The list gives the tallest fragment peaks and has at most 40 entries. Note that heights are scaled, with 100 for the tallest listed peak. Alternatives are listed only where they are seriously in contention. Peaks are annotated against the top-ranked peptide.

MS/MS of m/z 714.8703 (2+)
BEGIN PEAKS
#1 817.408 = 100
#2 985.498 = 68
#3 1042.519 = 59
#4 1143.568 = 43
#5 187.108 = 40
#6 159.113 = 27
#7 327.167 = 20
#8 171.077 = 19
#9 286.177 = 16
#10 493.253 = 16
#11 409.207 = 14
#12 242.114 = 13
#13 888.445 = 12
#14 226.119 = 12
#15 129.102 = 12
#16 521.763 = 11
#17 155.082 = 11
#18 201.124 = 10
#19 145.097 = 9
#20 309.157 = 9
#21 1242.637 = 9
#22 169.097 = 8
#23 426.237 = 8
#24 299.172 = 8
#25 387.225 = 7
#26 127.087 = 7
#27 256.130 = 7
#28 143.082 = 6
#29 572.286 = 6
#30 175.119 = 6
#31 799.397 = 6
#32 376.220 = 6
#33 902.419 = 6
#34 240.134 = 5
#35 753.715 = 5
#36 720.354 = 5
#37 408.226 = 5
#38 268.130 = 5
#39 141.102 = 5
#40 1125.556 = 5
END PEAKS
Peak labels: 376.220 = y4, 720.354 = y7, 817.408 = y8, 409.207 = y8²⁺, 888.445 = y9, 985.498 = y10, 493.253 = y10²⁺, 1042.519 = y11, 521.763 = y11²⁺, 1143.568 = y12, 572.286 = y12²⁺, 1242.637 = y13, 187.108 = b2, 286.177 = b3, 387.225 = b4, 129.102 = y1-H2O, 799.397 = y8-H2O, 1125.556 = y12-H2O, 169.097 = b2-H2O, 426.237 = b5-H2O, 159.113 = a2, 127.087 = internal-GP-CO, 155.082 = internal-GP, 201.124 = internal-VT, 226.119 = internal-GPA, 256.130 = internal-TGP, 327.167 = internal-TGPA
Proposed sequence: SVVTGPAPSQEAGTK (0.99)
Mass error: +0.3 ppm
Share of listed intensity explained: 84%
Bonds covered: 8 of 14
Source protein: Protein-glutamine gamma-glutamyltransferase 2 (TGM2, P21980)
Protein positions: 60-74
Precursor neutral mass: 1427.726 Da
Cleavage: one end was not made by the enzyme

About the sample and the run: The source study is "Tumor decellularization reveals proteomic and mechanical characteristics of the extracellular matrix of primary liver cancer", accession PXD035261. This sample is of Homo sapiens origin. Proteins were proteolysed with trypsin. Note that the data were acquired on Orbitrap Fusion Lumos with HCD fragmentation.